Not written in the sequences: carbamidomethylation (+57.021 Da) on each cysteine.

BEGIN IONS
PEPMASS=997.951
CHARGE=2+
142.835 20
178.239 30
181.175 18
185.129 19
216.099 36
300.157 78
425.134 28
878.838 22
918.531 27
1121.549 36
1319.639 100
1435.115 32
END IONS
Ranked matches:
* LEGCDTPTPGNMAESLFR [60%]
Neutral mass: 1993.887 Da
Peak labels:
300.16  b3
1121.55  y10
1319.64  y12

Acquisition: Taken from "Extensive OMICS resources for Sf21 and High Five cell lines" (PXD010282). The study covers Spodoptera frugiperda and Trichoplusia ni. Recorded for this sample: strain: High Five; material: cells; extract: tryptic peptides, high pH reversed-phase prefractionated; method: MaxQuant Andromeda peak list, HCD FTMS. The enzyme used for digestion was trypsin. Fragments with a clear isotope pattern were recalculated as singly charged ions.